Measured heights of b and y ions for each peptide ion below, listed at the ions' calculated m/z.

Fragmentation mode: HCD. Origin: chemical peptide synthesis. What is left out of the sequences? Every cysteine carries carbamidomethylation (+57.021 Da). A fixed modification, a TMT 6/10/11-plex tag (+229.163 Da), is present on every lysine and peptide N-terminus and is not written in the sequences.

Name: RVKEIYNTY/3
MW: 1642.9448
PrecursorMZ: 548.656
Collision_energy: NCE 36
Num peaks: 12
182.081 380 y1
193.639 20 b1^2
283.129 220 y2
386.271 50 b1
421.802 40 b3^2
486.324 450 b4^2
542.866 280 b5^2
624.397 300 b6^2
681.419 999 b7^2
731.943 80 b8^2
971.640 20 b4
1084.724 30 b5

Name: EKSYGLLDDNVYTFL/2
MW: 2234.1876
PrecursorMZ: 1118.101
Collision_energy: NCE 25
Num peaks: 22
279.170 90 y2
359.213 20 b1
380.218 30 y3
543.281 60 y4
625.381 40 b7^2
682.895 230 b8^2
716.471 20 b2
740.408 320 b9^2
756.393 10 y6
797.430 370 b10^2
803.503 20 b3
846.964 999 b11^2
928.496 839 b12^2
966.566 30 b4
979.020 739 b13^2
1052.554 260 b14^2
1136.672 40 b6
1249.756 40 b7
1364.783 40 b8
1479.810 30 b9
1593.852 10 b10
1692.921 40 b11

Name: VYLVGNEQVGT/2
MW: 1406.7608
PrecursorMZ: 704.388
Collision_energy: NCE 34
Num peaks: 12
120.066 50 y1
177.087 70 y2
276.155 30 y3
329.239 160 b1
404.214 20 y4
492.302 300 b2
605.386 999 b3
761.476 430 b5
875.519 470 b6
1004.561 440 b7
1132.620 390 b8
1231.688 30 b9

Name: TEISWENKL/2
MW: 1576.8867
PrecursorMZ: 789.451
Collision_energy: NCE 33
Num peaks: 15
331.218 480 b1
460.260 999 b2
489.360 240 y2
573.345 699 b3
603.403 599 y3
660.377 400 b4
723.903 849 b8^2
732.445 330 y4
846.456 190 b5
918.525 300 y5
975.498 410 b6
1005.557 749 y6
1089.541 150 b7
1118.641 380 y7
1247.683 180 y8

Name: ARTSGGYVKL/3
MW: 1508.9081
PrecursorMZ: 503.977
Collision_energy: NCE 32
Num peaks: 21
132.102 110 y1
229.158 170 b2^2
279.682 80 b3^2
294.718 20 y3^2
301.207 509 b1
323.198 60 b4^2
351.708 50 b5^2
380.219 80 b6^2
461.751 200 b7^2
489.360 999 y2
511.285 180 b8^2
588.428 370 y3
689.914 20 b9^2
751.492 50 y4
759.431 30 b6
808.513 40 y5
865.534 40 y6
922.494 70 b7
952.567 30 y7
1021.563 50 b8
1053.614 20 y8

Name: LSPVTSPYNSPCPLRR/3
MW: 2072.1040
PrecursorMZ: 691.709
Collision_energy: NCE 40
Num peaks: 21
175.119 999 y1
271.182 60 y4^2
331.220 60 y2
343.254 440 b1
399.724 110 y6^2
430.286 709 b2
443.240 30 y7^2
500.261 50 y8^2
541.357 60 y4
626.407 390 b4
630.319 100 y10^2
673.835 50 y11^2
727.455 250 b5
798.440 150 y6
814.487 360 b6
822.420 150 y14^2
865.936 110 y15^2
885.472 90 y7
950.003 50 b15^2
999.515 70 y8
1259.631 50 y10

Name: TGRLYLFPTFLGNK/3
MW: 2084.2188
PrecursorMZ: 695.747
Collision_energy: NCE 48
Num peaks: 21
272.674 539 b3^2
329.216 110 b4^2
331.218 130 b1
376.276 549 y1
388.239 150 b2
410.748 390 b5^2
467.290 260 b6^2
490.319 260 y2
540.824 240 b7^2
544.340 160 b3
547.340 999 y3
589.350 150 b8^2
639.874 100 b9^2
657.424 70 b4
660.424 360 y4
807.493 130 y5
820.488 150 b5
908.540 70 y6
933.572 120 b6
1005.593 70 y7
1080.640 80 b7

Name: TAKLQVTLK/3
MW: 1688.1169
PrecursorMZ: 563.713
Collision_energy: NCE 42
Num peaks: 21
331.218 280 b1
376.276 999 y1
380.260 360 b3^2
402.255 210 b2
436.802 320 b4^2
489.360 440 y2
500.831 909 b5^2
550.366 310 b6^2
590.407 649 y3
600.889 340 b7^2
644.442 120 y7^2
657.431 90 b8^2
679.960 180 y8^2
689.476 390 y4
759.513 150 b3
817.534 210 y5
872.597 60 b4
930.619 160 y6
1000.656 100 b5
1099.724 50 b6
1200.772 40 b7

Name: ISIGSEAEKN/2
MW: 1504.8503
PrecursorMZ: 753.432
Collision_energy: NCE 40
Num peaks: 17
133.061 62 y1
343.254 999 b1
430.286 989 b2
490.319 364 y2
543.370 239 b3
600.392 198 b4
619.361 156 y3
687.424 208 b5
690.398 260 y4
816.466 219 b6
819.441 156 y5
887.504 125 b7
906.473 156 y6
963.494 219 y7
1016.546 125 b8
1076.578 62 y8
1163.611 198 y9

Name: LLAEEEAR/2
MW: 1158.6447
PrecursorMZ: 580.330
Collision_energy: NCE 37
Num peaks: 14
175.119 490 y1
246.156 999 y2
343.254 440 b1
375.199 190 y3
456.338 310 b2
504.241 220 y4
527.375 280 b3
633.284 60 y5
656.418 430 b4
704.321 220 y6
785.461 539 b5
817.405 410 y7
914.503 569 b6
985.540 150 b7